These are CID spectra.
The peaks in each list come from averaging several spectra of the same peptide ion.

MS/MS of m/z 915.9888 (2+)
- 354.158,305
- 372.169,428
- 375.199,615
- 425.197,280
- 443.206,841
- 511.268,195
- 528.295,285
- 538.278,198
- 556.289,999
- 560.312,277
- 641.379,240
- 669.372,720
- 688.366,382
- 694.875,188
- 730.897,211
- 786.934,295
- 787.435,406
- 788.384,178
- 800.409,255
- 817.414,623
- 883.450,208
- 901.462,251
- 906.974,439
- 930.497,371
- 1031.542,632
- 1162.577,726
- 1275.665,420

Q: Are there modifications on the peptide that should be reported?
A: Nope.

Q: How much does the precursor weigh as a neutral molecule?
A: First m/z − 1.00728, then × 2: 1829.963 Da.

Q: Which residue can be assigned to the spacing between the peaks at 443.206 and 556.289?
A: The two peaks differ by 113.083; this matches leucine or isoleucine (L/I), residue mass 113.084.

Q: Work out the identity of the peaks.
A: 375.199 y3 +PMK, 560.312 y5 +GK, 688.366 y6 +Q, 817.414 y7 +E, 930.497 y8 +L, 1031.542 y9 +T, 1162.577 y10 +M, 1275.665 y11 +L, 694.875 y12^2 +L, 786.934 y14^2 +LA, 372.169 b3 +EEL, 443.206 b4 +A, 556.289 b5 +L, 669.372 b6 +L, 800.409 b7 +M, 901.462 b8 +T, 354.158 b3-18, 425.197 b4-18, 538.278 b5-18, 883.450 b8-18, 528.295 a5, 641.379 a6, 906.974 precursor-18^2, 787.435 y14^2 iso1

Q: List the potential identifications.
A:
1) EELALLMTLEQGKPMK, 0.99